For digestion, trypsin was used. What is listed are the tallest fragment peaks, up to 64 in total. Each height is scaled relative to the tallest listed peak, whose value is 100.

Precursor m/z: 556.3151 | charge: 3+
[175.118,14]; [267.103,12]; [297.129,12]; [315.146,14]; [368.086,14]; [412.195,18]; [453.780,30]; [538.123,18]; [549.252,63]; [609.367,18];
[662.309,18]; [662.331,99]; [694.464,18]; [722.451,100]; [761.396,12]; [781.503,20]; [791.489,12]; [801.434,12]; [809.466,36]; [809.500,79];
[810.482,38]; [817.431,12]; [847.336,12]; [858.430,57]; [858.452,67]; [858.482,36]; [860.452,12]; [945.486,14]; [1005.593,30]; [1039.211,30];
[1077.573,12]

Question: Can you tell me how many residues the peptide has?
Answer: A total of 14 residues.

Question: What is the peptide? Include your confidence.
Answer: LRPELLSPVLNEMR
How sure: 99%

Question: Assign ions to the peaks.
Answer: {"175.12": "y1", "453.78": "b8²⁺", "549.25": "y4", "609.37": "b5", "662.33": "y5", "694.46": "a6", "722.45": "b6", "761.40": "y6", "791.49": "b7-H2O", "809.50": "b7", "858.45": "y7", "945.49": "y8", "1005.59": "b9"}

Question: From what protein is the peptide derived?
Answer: FYVE-type domain-containing protein (D915_009709, A0A4E0R2A6), residues 73 to 86.

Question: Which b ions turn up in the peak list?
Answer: b5, b6, b7, b8 and b9.